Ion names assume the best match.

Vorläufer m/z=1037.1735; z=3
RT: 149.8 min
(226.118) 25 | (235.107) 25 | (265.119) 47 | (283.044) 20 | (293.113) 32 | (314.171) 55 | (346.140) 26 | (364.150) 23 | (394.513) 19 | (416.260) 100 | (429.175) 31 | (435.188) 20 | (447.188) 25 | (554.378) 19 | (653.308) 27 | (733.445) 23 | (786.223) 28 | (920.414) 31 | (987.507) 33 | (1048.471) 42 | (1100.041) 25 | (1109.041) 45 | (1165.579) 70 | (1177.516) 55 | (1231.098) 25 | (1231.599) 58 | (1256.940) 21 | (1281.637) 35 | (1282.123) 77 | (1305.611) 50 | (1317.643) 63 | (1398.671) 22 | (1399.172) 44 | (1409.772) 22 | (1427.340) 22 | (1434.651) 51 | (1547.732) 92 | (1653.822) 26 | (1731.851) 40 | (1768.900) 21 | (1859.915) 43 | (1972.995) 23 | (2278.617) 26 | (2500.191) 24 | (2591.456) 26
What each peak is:
y4	416.260
y8	920.414
y9 +Q	1048.471
y10 +E	1177.516
y11 +K	1305.611
y11++	653.308
y12 +E	1434.651
y13 +L	1547.732
y15 +AL	1731.851
y16 +Q	1859.915
y17 +L	1972.995
y19++ +ED	1109.041
y20++ +I	1165.579
y21++ +M	1231.098
y24++ +YAT	1398.671
b3 +AIE	314.171
y19-H2O++	1100.041
int YA	235.107
int EY-CO	265.119
int EY	293.113
int EYA-H2O	346.140
int EYA	364.150
y21++ M+1	1231.599
y24++ M+1	1399.172
Potential peptides:
- AIEYATMIEDLQALLEKEQEEMDAVAR [very high]
Mods: none | Theoretical neutral mass: 3108.4995 Da | Precursor mass error: -0.3 ppm | Bond coverage: 14 of 26 | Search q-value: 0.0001 | Protein: Carboxypeptidase A1 (CPA1, A0A671V097) | Residues: 95-121 | Observed mass: 3108.499 Da | Order not fixed by the main ion series: A1-E3, Y4-T6, E9-D10, A13-L14, E20-D23, A24-R27

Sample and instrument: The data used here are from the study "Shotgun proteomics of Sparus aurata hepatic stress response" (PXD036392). Material from Sparus aurata was analysed. The protein sample was treated with trypsin for digestion. MS used: Q Exactive.